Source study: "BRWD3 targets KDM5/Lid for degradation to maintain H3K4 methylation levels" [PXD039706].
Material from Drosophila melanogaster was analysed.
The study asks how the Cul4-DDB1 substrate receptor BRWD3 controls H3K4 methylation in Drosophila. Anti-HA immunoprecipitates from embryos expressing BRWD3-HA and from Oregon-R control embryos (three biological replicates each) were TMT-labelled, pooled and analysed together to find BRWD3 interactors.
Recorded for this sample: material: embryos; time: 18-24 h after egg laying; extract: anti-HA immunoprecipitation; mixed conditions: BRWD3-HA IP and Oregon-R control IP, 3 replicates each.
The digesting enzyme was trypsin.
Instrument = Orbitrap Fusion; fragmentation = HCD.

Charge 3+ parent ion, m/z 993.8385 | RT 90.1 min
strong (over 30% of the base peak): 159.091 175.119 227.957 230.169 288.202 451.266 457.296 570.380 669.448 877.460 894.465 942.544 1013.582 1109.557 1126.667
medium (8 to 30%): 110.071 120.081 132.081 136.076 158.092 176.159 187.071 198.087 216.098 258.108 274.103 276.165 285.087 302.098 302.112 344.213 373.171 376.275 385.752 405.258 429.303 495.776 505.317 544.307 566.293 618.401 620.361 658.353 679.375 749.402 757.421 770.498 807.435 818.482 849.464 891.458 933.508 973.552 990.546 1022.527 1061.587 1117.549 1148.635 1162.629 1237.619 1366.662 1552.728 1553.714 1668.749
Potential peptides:
- [+229.1629]-NLIVTGDALWDGEEQSQSQLDYLR [99%]
Modified residues: a TMT 6/10/11-plex tag on the N-terminus
Molecular formula: C127[13C]4H204N33[15N]O45
Calculated monoisotopic mass: 2978.4824 Da
Share of listed intensity explained: 71%
Backbone bonds with an ion: 20 of 23
From protein: Female sterile (1) M3 (fs(1)M3, Q9W451)
Organism: Drosophila melanogaster
Order not fixed by the main ion series: G6-D7, W10-D11, G12-E13
Peak labels: Imm-Y = 136.076, y1-NH3 = 158.092, Imm-W = 159.091, y1 = 175.119, int DA = 187.071, int QS-H2O = 198.087, int QS = 216.098, intact tag = 230.169, int EQ = 258.108, int TGD = 274.103, y2 = 288.202, int DGE = 302.098, int WD = 302.112, b1 = 344.213, int VTGD = 373.171, a2 = 429.303, y3 = 451.266, b2 = 457.296, y4 = 566.293, b3 = 570.380, b4 = 669.448, y5 = 679.375, b5 = 770.498, y6 = 807.435, y7 = 894.465, b7 = 942.544, b8 = 1013.582, y8 = 1022.527, y9 = 1109.557, b9 = 1126.667, y10 = 1237.619, y11 = 1366.662, y13 = 1552.728